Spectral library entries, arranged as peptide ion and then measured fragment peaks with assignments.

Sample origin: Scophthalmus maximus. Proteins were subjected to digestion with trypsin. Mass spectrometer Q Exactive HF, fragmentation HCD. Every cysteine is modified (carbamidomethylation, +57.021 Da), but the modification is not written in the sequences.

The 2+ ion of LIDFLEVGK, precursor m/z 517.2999
110.071	3	?
120.081	11	immonium F
129.102	4	y1-H2O
130.067	2	?
130.086	2	y1-NH3
136.076	4	?
142.122	1	?
143.117	1	?
147.113	5	y1
157.134	4	?
159.091	3	?
173.128	2	?
175.119	2	?
185.128	3	?
186.123	2	y2-H2O
187.144	4	?
199.180	100	a2
201.124	3	internal ID-CO
204.135	13	y2
215.139	4	internal LE-CO
225.964	2	?
227.176	17	b2
229.119	3	internal ID
233.165	4	?
235.107	3	internal DF-CO
243.133	6	internal LE
244.167	2	?
263.103	6	internal DF
272.163	1	?
288.203	3	?
303.202	18	y3
303.242	2	?
342.204	8	b3
376.185	10	internal IDF
390.203	3	internal FLE
414.238	4	y4-H2O
426.768	2	?
432.244	10	y4
477.234	3	?
489.275	2	b4
505.229	19	internal DFLE
545.329	11	y5
576.301	2	?
604.300	5	?
619.319	2	?
661.322	2	?
692.398	17	y6
705.404	2	?
773.430	2	?
806.435	2	?
807.424	98	y7
817.458	2	?
818.481	3	?
849.376	2	?
919.547	2	?
920.512	16	y8
P(correct): 0.99

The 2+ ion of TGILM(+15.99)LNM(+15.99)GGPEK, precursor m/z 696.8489
110.071	14	?
120.081	11	?
129.102	29	y1-H2O
130.086	12	y1-NH3
133.061	11	?
136.076	28	?
143.118	10	?
147.113	33	y1
159.076	25	b2
173.056	11	?
175.119	19	?
180.102	21	?
195.088	25	?
230.078	12	?
230.114	26	?
234.146	12	?
244.167	10	a3
258.146	13	y2-H2O
261.128	21	internal LM(+15.99)
272.161	100	b3
308.172	10	?
358.134	13	?
373.210	19	y3
375.114	13	?
385.245	23	b4
398.114	13	?
430.228	14	y4
447.165	50	?
455.216	12	?
468.281	11	b5-CH4SO
469.149	13	?
472.732	12	y9-CH4SO^2
487.252	25	y5
504.730	11	y9^2
529.272	21	y10-CH4SO^2
531.285	10	?
532.283	16	b5
561.272	43	y10^2
603.797	12	?
634.290	17	y6
640.308	13	?
664.849	39	precursor-CH4SO^2
679.332	10	?
684.330	16	y7-CH4SO
687.838	56	precursor-H2O^2
748.328	61	y7
776.416	29	?
797.414	33	y8-CH4SO
861.412	86	y8
880.457	12	?
889.508	17	?
901.392	11	?
937.458	46	?
944.449	62	y9-CH4SO
950.458	12	?
957.535	23	?
993.525	11	?
1008.450	83	y9
1036.531	22	?
1037.555	20	?
1057.534	48	y10-CH4SO
1086.577	17	?
1104.584	18	?
1121.533	54	y10
P(correct): 0.99